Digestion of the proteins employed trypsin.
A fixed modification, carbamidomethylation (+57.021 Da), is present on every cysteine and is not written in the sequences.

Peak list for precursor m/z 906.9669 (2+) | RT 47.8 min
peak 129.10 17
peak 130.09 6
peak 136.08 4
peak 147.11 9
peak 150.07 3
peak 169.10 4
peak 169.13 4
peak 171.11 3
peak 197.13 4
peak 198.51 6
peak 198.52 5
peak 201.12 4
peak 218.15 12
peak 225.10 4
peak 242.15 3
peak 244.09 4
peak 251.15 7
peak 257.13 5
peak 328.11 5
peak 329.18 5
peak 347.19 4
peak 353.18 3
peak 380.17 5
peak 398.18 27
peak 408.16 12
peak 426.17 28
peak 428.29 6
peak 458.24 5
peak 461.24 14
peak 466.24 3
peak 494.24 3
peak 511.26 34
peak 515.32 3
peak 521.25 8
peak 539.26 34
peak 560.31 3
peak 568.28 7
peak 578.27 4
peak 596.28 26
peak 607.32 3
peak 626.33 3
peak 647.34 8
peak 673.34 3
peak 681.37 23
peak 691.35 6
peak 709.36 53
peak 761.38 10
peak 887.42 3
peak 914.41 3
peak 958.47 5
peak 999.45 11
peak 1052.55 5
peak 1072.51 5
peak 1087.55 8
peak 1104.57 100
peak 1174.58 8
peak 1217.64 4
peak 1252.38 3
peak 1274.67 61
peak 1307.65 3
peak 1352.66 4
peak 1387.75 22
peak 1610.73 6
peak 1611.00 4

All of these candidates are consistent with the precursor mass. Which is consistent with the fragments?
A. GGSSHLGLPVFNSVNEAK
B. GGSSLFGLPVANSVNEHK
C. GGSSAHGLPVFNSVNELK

Pick A, GGSSHLGLPVFNSVNEAK.

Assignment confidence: 99%
Identified fragments: 129.10 [y1-H2O], 130.09 [y1-NH3], 147.11 [y1], 169.13 [PV-CO internal], 171.11 [LG internal], 197.13 [PV internal], 201.12 [y2-NH3], 218.15 [y2], 225.10 [SH internal], 244.09 [NE internal], 251.15 [HL internal], 329.18 [y3-H2O], 347.19 [y3], 398.18 [a5], 408.16 [b5-H2O], 426.17 [b5], 458.24 [PVFN internal], 461.24 [y4], 511.26 [a6], 521.25 [b6-H2O], 539.26 [b6], 560.31 [y5], 568.28 [a7], 578.27 [b7-H2O], 596.28 [b7], 647.34 [y6], 681.37 [a8], 691.35 [b8-H2O], 709.36 [b8], 761.38 [y7], 1052.55 [b11], 1087.55 [y10-NH3], 1104.57 [y10], 1217.64 [y11], 1274.67 [y12], 1387.75 [y13]